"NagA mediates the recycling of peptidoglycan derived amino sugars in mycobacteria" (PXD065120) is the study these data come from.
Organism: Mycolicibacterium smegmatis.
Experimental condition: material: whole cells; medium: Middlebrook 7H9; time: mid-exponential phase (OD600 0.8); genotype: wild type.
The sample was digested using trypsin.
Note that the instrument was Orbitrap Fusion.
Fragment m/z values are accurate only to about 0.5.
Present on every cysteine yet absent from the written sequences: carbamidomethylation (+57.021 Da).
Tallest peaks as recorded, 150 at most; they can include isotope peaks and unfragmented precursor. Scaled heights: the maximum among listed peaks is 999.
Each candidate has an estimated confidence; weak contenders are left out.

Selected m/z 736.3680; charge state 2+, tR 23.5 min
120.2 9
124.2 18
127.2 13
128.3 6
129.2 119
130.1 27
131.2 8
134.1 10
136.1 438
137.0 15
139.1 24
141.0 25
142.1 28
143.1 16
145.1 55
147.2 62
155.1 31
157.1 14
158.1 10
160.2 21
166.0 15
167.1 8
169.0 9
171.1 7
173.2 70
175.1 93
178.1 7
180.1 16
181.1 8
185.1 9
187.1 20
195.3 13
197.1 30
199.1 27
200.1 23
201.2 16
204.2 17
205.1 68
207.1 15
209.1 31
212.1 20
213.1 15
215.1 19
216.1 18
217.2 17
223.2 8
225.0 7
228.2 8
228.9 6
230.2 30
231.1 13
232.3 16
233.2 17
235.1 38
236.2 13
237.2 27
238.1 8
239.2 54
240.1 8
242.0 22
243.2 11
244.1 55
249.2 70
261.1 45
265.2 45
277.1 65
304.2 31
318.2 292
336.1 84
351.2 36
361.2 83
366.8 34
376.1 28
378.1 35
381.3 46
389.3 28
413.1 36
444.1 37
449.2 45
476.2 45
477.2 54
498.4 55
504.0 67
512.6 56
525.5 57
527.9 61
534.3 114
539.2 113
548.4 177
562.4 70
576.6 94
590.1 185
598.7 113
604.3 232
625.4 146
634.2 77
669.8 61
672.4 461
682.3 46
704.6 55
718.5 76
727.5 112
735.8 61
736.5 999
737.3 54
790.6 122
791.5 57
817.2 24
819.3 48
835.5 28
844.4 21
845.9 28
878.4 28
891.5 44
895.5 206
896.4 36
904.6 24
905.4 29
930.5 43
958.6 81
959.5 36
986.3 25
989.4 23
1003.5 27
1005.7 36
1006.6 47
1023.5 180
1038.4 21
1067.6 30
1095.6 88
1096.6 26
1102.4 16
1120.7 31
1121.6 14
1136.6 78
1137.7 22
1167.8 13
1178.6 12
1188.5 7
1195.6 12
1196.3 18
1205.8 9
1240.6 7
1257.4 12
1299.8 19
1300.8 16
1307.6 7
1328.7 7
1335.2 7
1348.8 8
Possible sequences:
- ATYLQGRPAHTAAD [99%]
Formula: C63H98N20O21; Error: -0.1 ppm; Intensity explained: 30%; Bonds covered: 9 of 13; Stretches of unproven order: A1-T2, G6-R7, P8-A9, T11-A12
Peak identities: y1 = 134.1, y2 = 205.1, y7 = 682.3, y9 = 895.5, y10 = 1023.5, y11 = 1136.6, b2 = 173.2, b3 = 336.1, b4 = 449.2, b7 = 790.6, b9 = 958.6, b10 = 1095.6, b10^2 = 548.4, y2-H2O = 187.1, y9-NH3 = 878.4, b2-H2O = 155.1, b3-H2O = 318.2, b11-H2O = 1178.6, a2 = 145.1, a9 = 930.5, a10 = 1067.6, prec-H2O^2 = 727.5, imm Y = 136.1, b7 iso1 = 791.5, y9 iso1 = 896.4, b9 iso1 = 959.5, b10 iso1 = 1096.6, y11 iso1 = 1137.7